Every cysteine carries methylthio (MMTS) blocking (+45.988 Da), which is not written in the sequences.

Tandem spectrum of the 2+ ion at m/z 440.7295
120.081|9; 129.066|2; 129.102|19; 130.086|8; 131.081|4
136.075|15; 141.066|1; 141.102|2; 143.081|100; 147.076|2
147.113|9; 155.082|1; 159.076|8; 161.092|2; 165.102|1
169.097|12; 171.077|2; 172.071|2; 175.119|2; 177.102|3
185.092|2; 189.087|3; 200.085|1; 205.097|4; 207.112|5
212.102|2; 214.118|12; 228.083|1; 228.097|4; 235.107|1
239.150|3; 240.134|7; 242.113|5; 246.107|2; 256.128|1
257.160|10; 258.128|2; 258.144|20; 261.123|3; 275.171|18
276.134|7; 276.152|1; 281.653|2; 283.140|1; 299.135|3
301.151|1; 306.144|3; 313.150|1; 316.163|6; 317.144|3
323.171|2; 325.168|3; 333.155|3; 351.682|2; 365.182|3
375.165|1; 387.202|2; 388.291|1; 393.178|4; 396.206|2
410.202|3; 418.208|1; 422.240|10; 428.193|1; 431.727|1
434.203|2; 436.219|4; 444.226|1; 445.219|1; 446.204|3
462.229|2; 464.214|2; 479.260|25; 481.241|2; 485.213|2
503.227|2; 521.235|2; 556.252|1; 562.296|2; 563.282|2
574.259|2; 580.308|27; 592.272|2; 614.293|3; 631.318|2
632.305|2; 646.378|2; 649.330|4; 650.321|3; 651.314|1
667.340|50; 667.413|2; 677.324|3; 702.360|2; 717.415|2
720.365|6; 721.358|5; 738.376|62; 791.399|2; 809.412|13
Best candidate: AAASTGFQK
ID confidence: 99%
Modified residues: none
Theoretical neutral mass: 879.4450 Da
Precursor error: -0.7 ppm
Bonds covered: 8 of 8
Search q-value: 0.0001
Explained peaks: y1 +K 147.113 | y2 +Q 275.171 | y3 +F 422.240 | y4 +G 479.260 | y4++ 240.134 | y5 +T 580.308 | y6 +S 667.340 | y7 +A 738.376 | y8 +A 809.412 | b2 +AA 143.081 | b3 +A 214.118 | b4 +S 301.151 | y1-H2O 129.102 | y1-NH3 130.086 | y2-H2O 257.160 | y2-NH3 258.144 | y5-H2O 562.296 | y5-NH3 563.282 | y5-H2O++ 281.653 | y6-H2O 649.330 | y6-H2O++ 325.168 | y7-H2O 720.365 | y7-NH3 721.358 | y8-H2O 791.399 | y8-H2O++ 396.206 | b4-H2O 283.140 | prec-H2O++ 431.727 | internal AS-CO 131.081 | internal AS-H2O 141.066 | internal AS 159.076 | internal ST-CO 161.092 | internal ST-H2O 171.077 | internal GF-CO 177.102 | internal ST 189.087 | internal GF 205.097 | internal STG-H2O 228.097 | internal STG 246.107 | internal FQ 276.134 | internal TGF 306.144 | internal ASTG 317.144 | internal GFQ 333.155 | internal STGF 393.178 | internal TGFQ 434.203 | Imm-F 120.081

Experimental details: Organism of origin: Marchantia polymorpha. enzyme=trypsin. Fragmentation by HCD; spectra measured on Orbitrap Exploris 480.